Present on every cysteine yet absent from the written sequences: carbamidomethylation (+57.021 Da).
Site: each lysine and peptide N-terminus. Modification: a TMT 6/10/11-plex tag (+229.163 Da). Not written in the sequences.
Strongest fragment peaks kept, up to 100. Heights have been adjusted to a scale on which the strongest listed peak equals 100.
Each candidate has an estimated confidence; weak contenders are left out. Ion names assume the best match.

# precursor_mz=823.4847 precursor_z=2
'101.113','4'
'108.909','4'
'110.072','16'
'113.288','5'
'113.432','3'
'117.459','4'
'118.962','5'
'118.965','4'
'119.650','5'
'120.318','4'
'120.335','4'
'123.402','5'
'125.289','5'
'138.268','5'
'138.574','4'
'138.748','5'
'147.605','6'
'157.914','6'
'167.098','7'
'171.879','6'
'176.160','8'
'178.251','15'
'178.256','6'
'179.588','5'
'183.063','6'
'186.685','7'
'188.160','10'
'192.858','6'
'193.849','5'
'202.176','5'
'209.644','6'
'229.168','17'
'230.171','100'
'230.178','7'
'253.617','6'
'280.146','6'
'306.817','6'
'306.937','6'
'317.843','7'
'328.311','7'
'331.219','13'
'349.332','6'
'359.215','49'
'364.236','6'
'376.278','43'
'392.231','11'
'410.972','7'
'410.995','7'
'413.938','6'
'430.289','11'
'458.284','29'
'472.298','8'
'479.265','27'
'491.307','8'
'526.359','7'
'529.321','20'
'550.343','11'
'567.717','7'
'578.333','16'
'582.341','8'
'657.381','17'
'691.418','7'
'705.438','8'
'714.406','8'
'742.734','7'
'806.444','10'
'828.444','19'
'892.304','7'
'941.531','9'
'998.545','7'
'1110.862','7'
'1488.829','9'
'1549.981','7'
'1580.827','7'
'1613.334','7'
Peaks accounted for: y1 +K (376.278), y2 +D (491.307), y4 +TI (705.438), b1 +E (359.215), b2 +V (458.284), b3 +A (529.321), b4 +Q (657.381), b5 +G (714.406), b6 +N (828.444), b7 +L (941.531), a1 (331.219), a2 (430.289), whole tag (230.171)
Hits:
1. EVAQGNLTIDK (0.99)
PTMs: only the fixed ones; Precursor error: +5.8 ppm; Intensity explained: 42%; Protein match: Methyl-accepting chemotaxis sensory transducer with Cache sensor (Dhaf_0078, B8FY42)

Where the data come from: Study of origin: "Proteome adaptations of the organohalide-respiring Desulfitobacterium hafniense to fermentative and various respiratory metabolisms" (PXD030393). Sample: Desulfitobacterium hafniense DCB-2. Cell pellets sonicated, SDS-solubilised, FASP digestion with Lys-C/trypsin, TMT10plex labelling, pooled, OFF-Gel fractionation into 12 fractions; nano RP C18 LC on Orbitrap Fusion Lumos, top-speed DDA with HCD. Proteolysis: trypsin. Acquisition details: instrument Orbitrap Fusion Lumos, fragmentation HCD.